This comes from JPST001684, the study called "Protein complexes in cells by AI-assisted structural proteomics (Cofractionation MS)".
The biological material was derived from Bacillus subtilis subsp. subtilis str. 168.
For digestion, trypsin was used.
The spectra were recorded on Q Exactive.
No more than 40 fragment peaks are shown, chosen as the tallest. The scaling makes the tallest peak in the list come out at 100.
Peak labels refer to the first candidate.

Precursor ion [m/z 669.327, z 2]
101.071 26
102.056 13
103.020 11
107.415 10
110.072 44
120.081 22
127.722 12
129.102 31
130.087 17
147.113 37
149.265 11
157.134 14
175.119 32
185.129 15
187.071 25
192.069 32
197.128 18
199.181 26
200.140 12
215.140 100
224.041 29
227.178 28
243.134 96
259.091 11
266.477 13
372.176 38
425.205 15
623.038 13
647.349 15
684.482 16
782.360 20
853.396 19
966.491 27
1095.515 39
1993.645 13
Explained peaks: y1 +K at 147.113, y3 +YD at 425.205, y6 +DEL at 782.360, y7 +A at 853.396, y8 +L at 966.491, y9 +E at 1095.515, b2 +LE at 243.134, b3 +E at 372.176, y1-H2O at 129.102, y1-NH3 at 130.087, a2 at 215.140, int LA-CO at 157.134, int LA at 185.129, int AD at 187.071, int EE at 259.091, E immonium at 102.056
Best candidate: LEELADELYDK [99%]
Modified residues: none | Molecular formula: C59H92N12O23 | Calculated monoisotopic mass: 1336.6398 Da | Share of listed intensity explained: 58% | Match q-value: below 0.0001 | Residues the ladder does not order: L1-E2, D6-L8, Y9-D10